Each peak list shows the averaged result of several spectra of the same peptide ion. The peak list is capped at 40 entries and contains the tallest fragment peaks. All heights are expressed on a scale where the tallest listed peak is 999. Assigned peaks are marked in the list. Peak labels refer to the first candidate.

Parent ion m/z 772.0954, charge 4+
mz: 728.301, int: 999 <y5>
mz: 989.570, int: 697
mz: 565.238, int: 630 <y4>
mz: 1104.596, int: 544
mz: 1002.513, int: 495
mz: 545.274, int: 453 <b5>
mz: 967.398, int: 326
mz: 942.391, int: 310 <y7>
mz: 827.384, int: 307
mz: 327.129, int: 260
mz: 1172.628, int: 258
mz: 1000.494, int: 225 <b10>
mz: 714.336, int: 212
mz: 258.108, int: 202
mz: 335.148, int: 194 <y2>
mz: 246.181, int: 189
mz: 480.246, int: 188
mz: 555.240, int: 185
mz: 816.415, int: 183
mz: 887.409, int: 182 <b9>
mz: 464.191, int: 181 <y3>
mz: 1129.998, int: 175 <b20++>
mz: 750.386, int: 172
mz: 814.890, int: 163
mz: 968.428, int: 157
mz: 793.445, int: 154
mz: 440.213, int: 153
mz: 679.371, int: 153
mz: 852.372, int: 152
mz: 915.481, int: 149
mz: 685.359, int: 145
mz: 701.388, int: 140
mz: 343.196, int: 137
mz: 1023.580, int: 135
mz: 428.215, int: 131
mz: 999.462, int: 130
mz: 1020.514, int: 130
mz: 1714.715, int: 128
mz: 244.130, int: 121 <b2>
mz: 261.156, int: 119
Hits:
- KDAMVPMGGLLC[Carbamidomethyl]MKDN[Deamidated]SFFDVYTEC[Carbamidomethyl]R [strong]
Formula: C132H205N33O42S5
Explained intensity: 35%

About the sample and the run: The sample was taken from Escherichia coli. Fragmentation used: HCD.